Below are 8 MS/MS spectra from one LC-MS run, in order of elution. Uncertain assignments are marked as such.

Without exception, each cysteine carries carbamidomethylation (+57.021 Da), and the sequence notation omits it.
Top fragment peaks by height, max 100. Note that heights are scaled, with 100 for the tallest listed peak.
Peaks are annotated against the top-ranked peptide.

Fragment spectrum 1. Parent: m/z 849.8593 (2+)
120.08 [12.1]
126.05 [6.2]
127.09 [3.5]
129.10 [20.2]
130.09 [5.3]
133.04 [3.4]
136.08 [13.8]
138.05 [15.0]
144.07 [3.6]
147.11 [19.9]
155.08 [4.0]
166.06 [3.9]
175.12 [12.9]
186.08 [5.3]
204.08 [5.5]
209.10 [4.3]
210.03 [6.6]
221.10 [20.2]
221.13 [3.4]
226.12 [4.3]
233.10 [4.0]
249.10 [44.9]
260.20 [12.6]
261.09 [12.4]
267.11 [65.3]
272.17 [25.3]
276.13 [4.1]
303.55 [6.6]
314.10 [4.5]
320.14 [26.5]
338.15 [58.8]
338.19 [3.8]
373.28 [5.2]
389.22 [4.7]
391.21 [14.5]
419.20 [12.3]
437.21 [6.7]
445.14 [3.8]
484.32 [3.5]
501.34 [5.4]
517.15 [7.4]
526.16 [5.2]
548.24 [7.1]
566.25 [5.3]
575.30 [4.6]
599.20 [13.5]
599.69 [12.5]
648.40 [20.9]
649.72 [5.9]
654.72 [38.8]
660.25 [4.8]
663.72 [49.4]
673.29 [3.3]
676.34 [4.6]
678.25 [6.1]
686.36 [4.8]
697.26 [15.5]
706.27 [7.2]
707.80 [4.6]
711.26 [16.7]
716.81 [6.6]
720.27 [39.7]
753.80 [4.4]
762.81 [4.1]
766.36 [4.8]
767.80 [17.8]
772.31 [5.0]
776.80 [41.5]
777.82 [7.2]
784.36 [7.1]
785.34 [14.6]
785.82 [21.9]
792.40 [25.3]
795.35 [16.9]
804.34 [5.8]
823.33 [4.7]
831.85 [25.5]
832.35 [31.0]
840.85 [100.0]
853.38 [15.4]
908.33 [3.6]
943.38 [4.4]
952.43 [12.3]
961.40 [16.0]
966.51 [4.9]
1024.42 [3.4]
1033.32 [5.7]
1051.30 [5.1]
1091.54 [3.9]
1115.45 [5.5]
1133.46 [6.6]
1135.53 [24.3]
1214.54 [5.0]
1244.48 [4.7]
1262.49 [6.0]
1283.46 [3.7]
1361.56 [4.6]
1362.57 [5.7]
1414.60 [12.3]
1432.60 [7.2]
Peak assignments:
ion	m/z
Imm-F	120.08
y1-H2O+	129.10
y1-NH3+	130.09
Imm-C(cam)	133.04
y1+	147.11
internal-HA	209.10
b2-H2O+	249.10
y2+	260.20
b2+	267.11
internal-FQ	276.13
b3-H2O+	320.14
b3+	338.15
y3+	373.28
internal-FQL	389.22
b4-H2O+	419.20
b4+	437.21
y4-NH3+	484.32
y4+	501.34
b9-H2O++	517.15
b9++	526.16
b5-H2O+	548.24
b5+	566.25
b10++	599.69
y5+	648.40
b11-H2O++	654.72
b11++	663.72
y12-H2O++	707.80
b12-H2O++	711.26
y12++	716.81
b12++	720.27
b13-H2O++	767.80
b13++	776.80
y6-NH3+	784.36
y13++	785.34
p-H2O++	840.85
y7+	961.40
b9+	1051.30
y9-H2O+	1115.45
y9+	1133.46
y10-H2O+	1244.48
y10+	1262.49
y11+	1361.56
y11+ iso1	1362.57
y12-H2O+	1414.60
y12+	1432.60
Ranked matches: {"EHAVEGDCDFQLLK, carrying a calcium ion in place of two protons (+37.947 Da) at an undetermined site": "90%"}
Taxon: Homo sapiens

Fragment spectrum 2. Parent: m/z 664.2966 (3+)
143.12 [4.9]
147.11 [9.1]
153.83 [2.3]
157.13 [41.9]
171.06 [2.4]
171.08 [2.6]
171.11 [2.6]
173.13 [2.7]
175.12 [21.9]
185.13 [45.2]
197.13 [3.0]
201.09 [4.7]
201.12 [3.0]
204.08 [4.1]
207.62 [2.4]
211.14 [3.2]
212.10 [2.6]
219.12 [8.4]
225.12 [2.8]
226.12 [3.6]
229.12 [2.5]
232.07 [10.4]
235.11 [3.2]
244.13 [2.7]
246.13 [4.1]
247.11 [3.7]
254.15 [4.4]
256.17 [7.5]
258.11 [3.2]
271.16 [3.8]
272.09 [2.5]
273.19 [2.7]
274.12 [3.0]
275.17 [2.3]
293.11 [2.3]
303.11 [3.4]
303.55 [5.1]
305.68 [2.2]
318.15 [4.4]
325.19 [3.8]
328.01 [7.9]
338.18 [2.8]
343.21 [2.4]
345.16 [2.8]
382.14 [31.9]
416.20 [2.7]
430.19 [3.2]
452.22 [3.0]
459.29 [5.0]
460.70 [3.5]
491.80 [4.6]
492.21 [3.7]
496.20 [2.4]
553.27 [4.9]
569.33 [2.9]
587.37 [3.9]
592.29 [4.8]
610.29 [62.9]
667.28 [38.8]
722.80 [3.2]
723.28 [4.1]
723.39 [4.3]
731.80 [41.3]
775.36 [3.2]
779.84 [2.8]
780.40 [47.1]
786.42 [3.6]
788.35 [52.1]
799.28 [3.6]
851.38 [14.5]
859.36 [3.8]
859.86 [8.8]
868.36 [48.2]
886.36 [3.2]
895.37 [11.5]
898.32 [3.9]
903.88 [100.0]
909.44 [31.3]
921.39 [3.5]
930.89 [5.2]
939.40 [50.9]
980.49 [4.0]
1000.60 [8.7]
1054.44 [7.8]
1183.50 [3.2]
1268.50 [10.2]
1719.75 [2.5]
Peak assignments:
ion	m/z
internal-GL-CO	143.12
a2+	157.13
internal-GL	171.11
y1+	175.12
b2+	185.13
internal-AE	201.09
internal-AC-CO	204.08
internal-AC	232.07
internal-CL-CO	246.13
b3+	256.17
internal-AEG	258.11
internal-CL	274.12
y2+	338.18
internal-ACL	345.16
b4+	416.20
y3+	452.22
y4+	553.27
y5-H2O+	592.29
y5+	610.29
y13-H2O++	722.80
y13++	731.80
y14-NH3++	779.84
y7+	780.40
y14++	788.35
b8+	851.38
y15-H2O++	859.36
y15-NH3++	859.86
y15++	868.36
y16-NH3++	895.37
y16++	903.88
y8+	909.44
y17-NH3++	930.89
y17++	939.40
y9+	980.49
b12+	1268.50
Ranked matches: {"LAACLEGNCAEGLGTNYR, carrying a sodium ion in place of a proton (+21.982 Da) at an undetermined site": "90%"}
Taxon: Homo sapiens

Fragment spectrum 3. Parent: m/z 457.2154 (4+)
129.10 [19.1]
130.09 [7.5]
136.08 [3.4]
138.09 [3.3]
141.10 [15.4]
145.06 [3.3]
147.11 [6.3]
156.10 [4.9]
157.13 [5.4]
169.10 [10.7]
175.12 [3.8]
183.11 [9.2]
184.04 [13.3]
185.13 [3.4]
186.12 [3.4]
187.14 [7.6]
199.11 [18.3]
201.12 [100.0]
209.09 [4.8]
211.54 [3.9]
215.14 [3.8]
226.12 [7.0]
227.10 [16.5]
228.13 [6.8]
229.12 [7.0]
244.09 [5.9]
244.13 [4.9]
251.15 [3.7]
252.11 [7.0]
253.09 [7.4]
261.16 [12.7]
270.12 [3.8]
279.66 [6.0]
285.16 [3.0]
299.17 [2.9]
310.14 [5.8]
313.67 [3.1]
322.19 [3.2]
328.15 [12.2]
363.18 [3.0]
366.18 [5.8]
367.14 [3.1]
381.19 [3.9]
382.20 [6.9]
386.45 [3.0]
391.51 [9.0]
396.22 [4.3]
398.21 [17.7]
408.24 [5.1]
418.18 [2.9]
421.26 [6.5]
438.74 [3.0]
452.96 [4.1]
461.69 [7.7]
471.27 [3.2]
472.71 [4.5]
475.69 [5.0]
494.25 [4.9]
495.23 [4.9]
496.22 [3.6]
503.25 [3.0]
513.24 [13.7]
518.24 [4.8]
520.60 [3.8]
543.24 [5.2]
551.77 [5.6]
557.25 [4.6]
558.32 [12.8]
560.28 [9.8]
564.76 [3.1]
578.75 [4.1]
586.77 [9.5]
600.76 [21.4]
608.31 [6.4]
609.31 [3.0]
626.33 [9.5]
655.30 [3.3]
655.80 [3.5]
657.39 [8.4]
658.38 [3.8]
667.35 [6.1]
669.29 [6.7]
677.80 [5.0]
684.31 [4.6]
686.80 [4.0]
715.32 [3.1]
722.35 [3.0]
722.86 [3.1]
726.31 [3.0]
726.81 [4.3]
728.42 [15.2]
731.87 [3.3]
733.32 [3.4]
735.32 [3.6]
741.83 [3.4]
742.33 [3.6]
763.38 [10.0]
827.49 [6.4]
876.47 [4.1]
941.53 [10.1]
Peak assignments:
ion	m/z
y1-H2O+	129.10
y1-NH3+	130.09
y1+	147.11
a2+	201.12
b2+	229.12
y2-NH3+	244.13
y2+	261.16
y5++	313.67
internal-HLD	366.18
internal-DHN	367.14
y3-NH3+	381.19
y6++	382.20
y3+	398.21
y7++	438.74
p-NH3++++	452.96
y8-H2O++	494.25
y4-H2O+	495.23
y4-NH3+	496.22
y4+	513.24
y9-NH3++	551.77
y9++	560.28
b10++	600.76
y5-H2O+	608.31
y5-NH3+	609.31
y5+	626.33
y11++	667.35
y12-H2O++	741.83
y12-NH3++	742.33
y6+	763.38
y7+	876.47
Ranked matches: {"DLPETLNELHLDHNK + a calcium ion in place of two protons (+37.947 Da) (site open)": "90%"}
Taxon: Homo sapiens

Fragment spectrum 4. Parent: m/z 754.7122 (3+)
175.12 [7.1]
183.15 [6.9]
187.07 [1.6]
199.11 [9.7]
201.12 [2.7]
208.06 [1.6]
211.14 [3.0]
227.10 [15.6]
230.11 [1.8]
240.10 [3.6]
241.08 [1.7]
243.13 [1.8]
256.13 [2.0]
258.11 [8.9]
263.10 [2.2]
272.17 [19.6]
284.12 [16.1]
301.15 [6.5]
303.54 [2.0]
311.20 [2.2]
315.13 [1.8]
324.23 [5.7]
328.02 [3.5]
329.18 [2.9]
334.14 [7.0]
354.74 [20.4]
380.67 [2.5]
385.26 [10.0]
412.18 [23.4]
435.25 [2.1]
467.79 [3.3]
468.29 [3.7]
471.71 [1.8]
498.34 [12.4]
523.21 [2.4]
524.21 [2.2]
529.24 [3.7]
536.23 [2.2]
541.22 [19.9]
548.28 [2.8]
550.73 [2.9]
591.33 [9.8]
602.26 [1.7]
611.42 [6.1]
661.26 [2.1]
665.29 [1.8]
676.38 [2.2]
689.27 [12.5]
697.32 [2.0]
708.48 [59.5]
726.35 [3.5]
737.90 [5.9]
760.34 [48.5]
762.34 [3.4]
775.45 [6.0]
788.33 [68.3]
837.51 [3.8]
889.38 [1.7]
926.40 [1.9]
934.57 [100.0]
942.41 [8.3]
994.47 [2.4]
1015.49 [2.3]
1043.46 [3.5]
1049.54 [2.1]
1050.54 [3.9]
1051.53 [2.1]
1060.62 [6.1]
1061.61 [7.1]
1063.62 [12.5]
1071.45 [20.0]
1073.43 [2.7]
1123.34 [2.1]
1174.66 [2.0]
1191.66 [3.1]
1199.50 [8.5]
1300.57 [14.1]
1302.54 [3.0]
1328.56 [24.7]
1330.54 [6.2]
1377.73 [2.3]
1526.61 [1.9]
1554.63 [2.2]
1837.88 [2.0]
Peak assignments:
ion	m/z
y1+	175.12
internal-PI-CO	183.15
b2+	187.07
internal-EP-CO	199.11
internal-PI	211.14
internal-EP	227.10
internal-EQ-CO	230.11
internal-EQ-H2O	240.10
internal-EQ	258.11
y2+	272.17
internal-PGE	284.12
internal-PIL	324.23
y6++	354.74
y3+	385.26
internal-PGEQ	412.18
y8++	467.79
y8++ iso1	468.29
b9++	471.71
y4+	498.34
b5+	529.24
b10++	536.23
internal-PGEQE	541.22
y5+	611.42
b6+	689.27
y6+	708.48
y13++	737.90
a7+	760.34
b7+	788.33
y7+	837.51
y8+	934.57
b9+	942.41
a10+	1043.46
y9+	1063.62
b10+	1071.45
y10-NH3+	1174.66
y10+	1191.66
b11+	1199.50
b12+	1328.56
y12+	1377.73
b14+	1554.63
Ranked matches: {"ADRGECVPGEQEPEPILIPR": "99%"}
Theoretical neutral mass: 2261.1110 Da
Taxon: Homo sapiens
Stretches of unproven order: A1-D2, R3-E5

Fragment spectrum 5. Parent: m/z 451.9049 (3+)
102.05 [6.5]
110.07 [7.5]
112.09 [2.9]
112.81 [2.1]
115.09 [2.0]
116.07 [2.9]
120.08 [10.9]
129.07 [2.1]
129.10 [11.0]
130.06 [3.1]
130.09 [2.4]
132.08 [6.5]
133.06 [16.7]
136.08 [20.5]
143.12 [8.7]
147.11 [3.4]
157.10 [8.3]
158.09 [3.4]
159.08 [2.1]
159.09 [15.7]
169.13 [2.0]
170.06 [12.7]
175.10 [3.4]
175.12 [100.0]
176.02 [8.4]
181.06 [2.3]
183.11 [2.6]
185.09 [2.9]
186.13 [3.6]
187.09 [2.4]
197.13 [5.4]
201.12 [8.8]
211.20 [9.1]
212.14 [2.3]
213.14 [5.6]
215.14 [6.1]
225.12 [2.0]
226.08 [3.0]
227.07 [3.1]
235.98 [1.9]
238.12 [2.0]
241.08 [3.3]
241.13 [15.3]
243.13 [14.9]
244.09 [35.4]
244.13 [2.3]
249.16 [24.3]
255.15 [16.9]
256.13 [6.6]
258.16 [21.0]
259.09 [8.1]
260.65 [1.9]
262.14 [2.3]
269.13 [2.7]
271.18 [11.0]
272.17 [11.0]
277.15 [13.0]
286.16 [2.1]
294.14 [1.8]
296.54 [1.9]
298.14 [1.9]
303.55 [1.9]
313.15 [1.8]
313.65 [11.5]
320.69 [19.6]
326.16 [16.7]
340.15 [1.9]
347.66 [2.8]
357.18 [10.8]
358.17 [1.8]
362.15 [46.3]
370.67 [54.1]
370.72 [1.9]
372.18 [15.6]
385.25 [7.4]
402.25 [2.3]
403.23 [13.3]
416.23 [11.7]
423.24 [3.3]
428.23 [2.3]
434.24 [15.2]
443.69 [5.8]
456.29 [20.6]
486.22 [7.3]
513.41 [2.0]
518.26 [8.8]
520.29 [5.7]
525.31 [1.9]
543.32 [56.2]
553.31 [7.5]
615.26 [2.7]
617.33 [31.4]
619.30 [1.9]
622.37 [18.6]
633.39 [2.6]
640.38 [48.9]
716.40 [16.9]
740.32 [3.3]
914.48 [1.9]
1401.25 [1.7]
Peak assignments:
ion	m/z
Imm-E	102.05
Imm-R-NH3	112.09
y1-NH3+	158.09
y1+	175.12
b2-H2O+	226.08
b2-NH3+	227.07
internal-PSA-H2O	238.12
b2+	244.09
y2-NH3+	255.15
internal-PSA	256.13
y2+	272.17
y6++	320.69
b3-NH3+	340.15
b3+	357.18
internal-LEE	372.18
y3+	385.25
y4+	456.29
b4+	486.22
y5-H2O+	525.31
y5+	543.32
b5+	615.26
y6-H2O+	622.37
y6+	640.38
Ranked matches: {"N[Deamidated]QLEEVPSALPR": "75%", "NQ[Deamidated]LEEVPSALPR": "25%"}
Taxon: Homo sapiens

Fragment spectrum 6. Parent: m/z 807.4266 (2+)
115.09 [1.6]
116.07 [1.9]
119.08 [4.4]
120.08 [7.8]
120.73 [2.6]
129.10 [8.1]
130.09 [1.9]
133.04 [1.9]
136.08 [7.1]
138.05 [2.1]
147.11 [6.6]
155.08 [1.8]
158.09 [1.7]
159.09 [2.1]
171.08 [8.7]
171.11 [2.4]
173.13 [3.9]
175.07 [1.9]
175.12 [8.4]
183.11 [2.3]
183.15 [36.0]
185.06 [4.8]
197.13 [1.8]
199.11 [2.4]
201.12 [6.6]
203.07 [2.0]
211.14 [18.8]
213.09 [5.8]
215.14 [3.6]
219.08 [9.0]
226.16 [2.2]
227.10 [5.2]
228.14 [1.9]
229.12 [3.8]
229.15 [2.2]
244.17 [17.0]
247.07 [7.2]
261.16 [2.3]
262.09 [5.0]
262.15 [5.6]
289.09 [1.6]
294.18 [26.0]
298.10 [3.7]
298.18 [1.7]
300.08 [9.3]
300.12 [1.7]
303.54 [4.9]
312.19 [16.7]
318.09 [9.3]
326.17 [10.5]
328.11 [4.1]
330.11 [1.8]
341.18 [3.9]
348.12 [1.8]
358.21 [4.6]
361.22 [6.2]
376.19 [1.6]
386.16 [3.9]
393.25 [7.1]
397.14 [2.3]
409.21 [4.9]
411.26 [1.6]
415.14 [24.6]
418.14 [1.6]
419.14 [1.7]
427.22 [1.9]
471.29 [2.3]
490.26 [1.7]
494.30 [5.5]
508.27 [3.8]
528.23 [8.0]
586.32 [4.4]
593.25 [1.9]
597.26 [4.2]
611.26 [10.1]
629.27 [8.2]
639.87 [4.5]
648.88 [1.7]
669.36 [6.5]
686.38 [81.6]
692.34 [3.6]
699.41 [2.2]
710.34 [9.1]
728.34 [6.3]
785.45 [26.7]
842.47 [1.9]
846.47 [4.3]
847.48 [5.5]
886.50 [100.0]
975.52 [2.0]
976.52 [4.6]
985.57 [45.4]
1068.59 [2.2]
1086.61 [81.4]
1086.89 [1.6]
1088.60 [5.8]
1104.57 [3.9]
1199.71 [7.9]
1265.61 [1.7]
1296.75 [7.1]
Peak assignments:
ion	m/z
y1-NH3+	158.09
internal-TV-CO	173.13
a2+	175.07
y1+	175.12
internal-TV-H2O	183.11
internal-PI-CO	183.15
b2-H2O+	185.06
internal-VP	197.13
internal-TV	201.12
b2+	203.07
internal-PI	211.14
internal-DP	213.09
internal-IT	215.14
internal-VE	229.12
y2+	262.15
internal-PIT-H2O	294.18
internal-TVP	298.18
b3-H2O+	300.08
internal-SDP	300.12
internal-PIT	312.19
b3+	318.09
internal-DPI	326.17
y3+	361.22
b4-H2O+	397.14
b4+	415.14
y4+	490.26
b5+	528.23
b6-H2O+	611.26
b6+	629.27
y12-H2O++	639.87
y12++	648.88
y6-NH3+	669.36
y6+	686.38
b7-H2O+	710.34
y7+	785.45
y8+	886.50
y9+	985.57
y10+	1086.61
y11+	1199.71
y12+	1296.75
Ranked matches: {"DSDPITVTVPVEVSR": "99%"}
Theoretical neutral mass: 1612.8308 Da
Taxon: Homo sapiens
Stretches of unproven order: D1-S2, P10-V11

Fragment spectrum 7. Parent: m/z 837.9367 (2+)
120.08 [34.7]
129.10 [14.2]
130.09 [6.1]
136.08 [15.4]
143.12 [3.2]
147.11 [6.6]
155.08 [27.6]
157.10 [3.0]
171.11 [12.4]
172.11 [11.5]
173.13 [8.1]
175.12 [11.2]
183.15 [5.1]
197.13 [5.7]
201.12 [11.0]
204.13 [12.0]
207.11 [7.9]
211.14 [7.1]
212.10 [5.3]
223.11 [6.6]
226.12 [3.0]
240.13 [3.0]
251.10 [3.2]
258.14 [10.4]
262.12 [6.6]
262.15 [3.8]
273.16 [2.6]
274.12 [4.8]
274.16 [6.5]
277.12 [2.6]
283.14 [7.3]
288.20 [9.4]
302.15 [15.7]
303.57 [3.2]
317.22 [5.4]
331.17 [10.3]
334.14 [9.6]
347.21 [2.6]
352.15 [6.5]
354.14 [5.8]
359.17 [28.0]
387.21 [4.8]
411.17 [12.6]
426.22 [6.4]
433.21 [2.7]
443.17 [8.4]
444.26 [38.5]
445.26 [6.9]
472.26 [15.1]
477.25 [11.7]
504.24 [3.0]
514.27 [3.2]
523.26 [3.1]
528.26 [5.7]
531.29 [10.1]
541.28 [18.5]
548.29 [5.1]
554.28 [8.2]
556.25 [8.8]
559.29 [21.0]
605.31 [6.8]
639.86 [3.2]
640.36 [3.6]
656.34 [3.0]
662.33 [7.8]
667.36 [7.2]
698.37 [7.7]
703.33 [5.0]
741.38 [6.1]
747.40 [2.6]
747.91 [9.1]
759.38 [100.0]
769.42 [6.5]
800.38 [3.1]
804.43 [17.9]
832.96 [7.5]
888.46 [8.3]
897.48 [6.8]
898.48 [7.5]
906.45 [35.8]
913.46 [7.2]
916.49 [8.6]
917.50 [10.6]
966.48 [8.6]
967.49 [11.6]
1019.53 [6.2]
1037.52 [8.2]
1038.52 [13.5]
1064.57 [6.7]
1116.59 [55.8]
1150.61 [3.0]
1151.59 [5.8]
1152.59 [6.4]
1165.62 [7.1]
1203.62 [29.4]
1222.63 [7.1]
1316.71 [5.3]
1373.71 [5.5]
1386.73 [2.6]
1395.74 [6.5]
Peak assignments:
ion	m/z
Imm-F	120.08
y1-H2O+	129.10
y1-NH3+	130.09
internal-GL-CO	143.12
y1+	147.11
b2+	155.08
internal-GL	171.11
internal-LS-CO	173.13
internal-PI-CO	183.15
internal-LS	201.12
y2+	204.13
internal-PI	211.14
internal-PGG	212.10
internal-GLS-H2O	240.13
internal-GLS	258.14
internal-GFG	262.12
internal-CL	274.12
a3+	274.16
internal-PGGA	283.14
b3+	302.15
y3+	317.22
b4+	359.17
internal-PGGAC	443.17
a5+	444.26
b5+	472.26
y4+	477.25
a6+	531.29
b6-H2O+	541.28
y5+	548.29
internal-PGGACL	556.25
b6+	559.29
y6+	605.31
b7+	656.34
y7+	662.33
y8+	759.38
b8+	769.42
b9-H2O+	898.48
y9+	906.45
b9+	916.49
y10+	1019.53
y11+	1116.59
y12+	1203.62
y13+	1316.71
y14+	1373.71
Ranked matches: {"PGFGLSPIFPGGACLGK": "90%"}
Theoretical neutral mass: 1673.8599 Da
Stretches of unproven order: P1-G2

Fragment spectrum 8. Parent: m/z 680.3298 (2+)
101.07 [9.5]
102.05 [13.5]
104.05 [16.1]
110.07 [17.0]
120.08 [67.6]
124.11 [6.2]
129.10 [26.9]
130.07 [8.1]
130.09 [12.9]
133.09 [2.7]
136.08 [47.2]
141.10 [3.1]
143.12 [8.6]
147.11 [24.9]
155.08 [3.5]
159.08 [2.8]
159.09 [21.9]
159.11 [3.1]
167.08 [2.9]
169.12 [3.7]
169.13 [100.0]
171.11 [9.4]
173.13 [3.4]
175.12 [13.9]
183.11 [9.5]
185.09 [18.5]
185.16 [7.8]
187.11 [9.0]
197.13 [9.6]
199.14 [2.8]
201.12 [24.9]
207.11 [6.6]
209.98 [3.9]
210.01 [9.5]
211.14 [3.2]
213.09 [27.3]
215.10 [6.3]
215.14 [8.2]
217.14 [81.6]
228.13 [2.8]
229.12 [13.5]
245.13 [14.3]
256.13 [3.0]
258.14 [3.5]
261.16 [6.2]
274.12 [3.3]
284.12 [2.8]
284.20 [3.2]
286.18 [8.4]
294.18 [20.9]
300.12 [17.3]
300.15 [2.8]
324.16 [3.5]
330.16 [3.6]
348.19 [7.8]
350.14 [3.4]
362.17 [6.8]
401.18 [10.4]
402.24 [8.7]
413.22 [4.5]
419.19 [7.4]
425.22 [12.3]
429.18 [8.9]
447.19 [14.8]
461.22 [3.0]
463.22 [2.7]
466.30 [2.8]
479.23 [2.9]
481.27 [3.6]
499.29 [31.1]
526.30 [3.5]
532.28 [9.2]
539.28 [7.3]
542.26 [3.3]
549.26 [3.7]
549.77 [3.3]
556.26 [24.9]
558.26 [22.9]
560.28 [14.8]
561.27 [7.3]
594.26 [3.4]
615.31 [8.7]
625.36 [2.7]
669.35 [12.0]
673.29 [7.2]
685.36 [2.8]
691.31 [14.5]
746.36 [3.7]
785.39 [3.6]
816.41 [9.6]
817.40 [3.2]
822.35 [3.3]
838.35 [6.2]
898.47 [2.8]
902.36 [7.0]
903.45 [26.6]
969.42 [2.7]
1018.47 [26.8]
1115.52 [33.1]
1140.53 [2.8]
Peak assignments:
ion	m/z
Imm-M	104.05
Imm-F	120.08
y1-H2O+	129.10
y1-NH3+	130.09
y1+	147.11
a2+	217.14
b2+	245.13
y2+	294.18
internal-PN[Deamidated]S	300.12
internal-SFI	348.19
internal-N[Deamidated]SF	350.14
y3+	425.22
internal-PN[Deamidated]SF	447.19
internal-N[Deamidated]SFI	463.22
internal-SFIM	479.23
y9-H2O++	549.26
y4+	556.26
y9++	558.26
y5+	669.35
b6+	691.31
y6+	816.41
y7+	903.45
y8+	1018.47
y9+	1115.52
Ranked matches: {"IMPN[Deamidated]SFIMMFK": "99%"}
Theoretical neutral mass: 1358.6437 Da
Taxon: Homo sapiens
Stretches of unproven order: I1-M2

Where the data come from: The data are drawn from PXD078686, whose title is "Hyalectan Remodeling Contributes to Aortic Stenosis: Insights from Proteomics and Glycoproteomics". This one is from Homo sapiens. The sample: material: aortic valve leaflet; extract: 4 M guanidine hydrochloride extract (core matrisome), deglycosylated. Digestion: trypsin. Instrument: Q Exactive HF (fragmentation by HCD).